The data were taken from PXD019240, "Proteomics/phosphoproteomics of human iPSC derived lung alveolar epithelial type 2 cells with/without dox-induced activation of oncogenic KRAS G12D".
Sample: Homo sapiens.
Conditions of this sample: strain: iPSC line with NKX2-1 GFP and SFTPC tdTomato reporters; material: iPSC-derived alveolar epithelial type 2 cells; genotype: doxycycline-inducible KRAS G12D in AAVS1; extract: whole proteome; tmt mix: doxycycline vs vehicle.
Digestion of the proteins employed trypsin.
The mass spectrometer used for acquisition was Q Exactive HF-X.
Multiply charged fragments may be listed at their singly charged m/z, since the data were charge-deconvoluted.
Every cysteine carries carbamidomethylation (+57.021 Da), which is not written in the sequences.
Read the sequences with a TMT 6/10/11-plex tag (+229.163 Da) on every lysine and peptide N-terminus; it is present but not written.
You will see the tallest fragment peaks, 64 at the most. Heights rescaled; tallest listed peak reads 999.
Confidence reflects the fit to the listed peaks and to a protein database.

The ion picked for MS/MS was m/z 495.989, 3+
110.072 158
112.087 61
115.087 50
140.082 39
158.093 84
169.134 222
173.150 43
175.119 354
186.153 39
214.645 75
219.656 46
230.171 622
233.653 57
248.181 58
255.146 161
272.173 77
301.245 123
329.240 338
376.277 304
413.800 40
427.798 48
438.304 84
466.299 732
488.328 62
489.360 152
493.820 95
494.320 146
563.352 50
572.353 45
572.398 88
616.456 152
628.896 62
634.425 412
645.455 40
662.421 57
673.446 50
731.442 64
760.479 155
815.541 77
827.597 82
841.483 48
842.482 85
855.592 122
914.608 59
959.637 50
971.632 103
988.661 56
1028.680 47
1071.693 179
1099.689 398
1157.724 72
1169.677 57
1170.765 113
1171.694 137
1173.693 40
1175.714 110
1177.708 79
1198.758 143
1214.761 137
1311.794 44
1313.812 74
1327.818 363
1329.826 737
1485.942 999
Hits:
- VEKVGQVIR [99%]
PTMs: only the fixed ones | Elemental formula: C61[13C]8H122N16[15N]2O17 | Calculated monoisotopic mass: 1484.9444 Da | Intensity explained: 29% | Cleavages seen: 8 of 8 | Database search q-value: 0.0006 | From protein: Rab GDP dissociation inhibitor beta (GDI2, P50395) | Residues: 291-299 | Residues the ladder does not order: none
Fragment assignments: {"R-NH3 immonium": 112.087, "y1-NH3": 158.093, "y1": 175.119, "intact tag": 230.171, "a1": 301.245, "b1": 329.240, "y5": 572.353, "b3": 815.541, "b4": 914.608, "b5": 971.632, "y7": 1028.680, "a6": 1071.693, "b6": 1099.689, "y8": 1157.724, "a7": 1170.765, "b7": 1198.758}